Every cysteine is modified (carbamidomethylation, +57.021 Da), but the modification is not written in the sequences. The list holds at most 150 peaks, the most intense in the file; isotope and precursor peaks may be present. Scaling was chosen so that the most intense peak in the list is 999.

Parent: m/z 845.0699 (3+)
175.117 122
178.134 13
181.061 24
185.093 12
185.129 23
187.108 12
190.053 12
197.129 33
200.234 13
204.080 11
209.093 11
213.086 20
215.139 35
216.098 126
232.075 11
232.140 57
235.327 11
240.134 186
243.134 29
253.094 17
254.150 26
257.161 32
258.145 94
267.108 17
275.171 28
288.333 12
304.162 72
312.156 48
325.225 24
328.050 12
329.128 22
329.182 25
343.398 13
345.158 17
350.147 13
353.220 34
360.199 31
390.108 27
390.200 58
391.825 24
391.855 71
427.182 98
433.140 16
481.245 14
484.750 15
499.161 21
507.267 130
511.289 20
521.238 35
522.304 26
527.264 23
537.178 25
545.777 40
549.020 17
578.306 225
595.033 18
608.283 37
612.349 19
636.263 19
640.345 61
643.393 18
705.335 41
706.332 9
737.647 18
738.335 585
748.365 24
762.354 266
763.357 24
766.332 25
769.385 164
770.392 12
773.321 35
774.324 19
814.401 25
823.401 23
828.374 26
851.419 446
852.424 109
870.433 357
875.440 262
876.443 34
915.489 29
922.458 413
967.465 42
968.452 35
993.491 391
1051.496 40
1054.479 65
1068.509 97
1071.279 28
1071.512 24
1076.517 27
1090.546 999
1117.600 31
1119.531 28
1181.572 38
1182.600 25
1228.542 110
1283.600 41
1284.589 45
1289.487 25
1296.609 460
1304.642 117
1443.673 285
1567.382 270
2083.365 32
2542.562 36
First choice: LEFLHETPVDDFPAALCAFQGR
How sure: 90%
Modified residues: only the fixed ones
Fragment annotation:
175.117,y1
185.129,internal AL
197.129,internal PV
204.080,internal CA-CO
215.139,a2
232.075,internal CA
232.140,y2
240.134,internal PAA
243.134,b2
267.108,internal HE
312.156,internal PVD
345.158,internal ALC
353.220,internal PAAL
360.199,y3
390.200,b3
427.182,internal PVDD
507.267,y4
527.264,internal EFLH
545.777,y10++
578.306,y5
612.349,a5
640.345,b5
738.335,y6
769.385,b6
770.392,b6 13C
851.419,y7
852.424,y7 13C
870.433,b7
922.458,y8
993.491,y9
1090.546,y10
1181.572,b10
1296.609,b11
1443.673,b12

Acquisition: The sample comes from Schistosoma mansoni. The sample: material: esophageal fragment; time: adult, 45 days after mouse infection. The protease used was trypsin.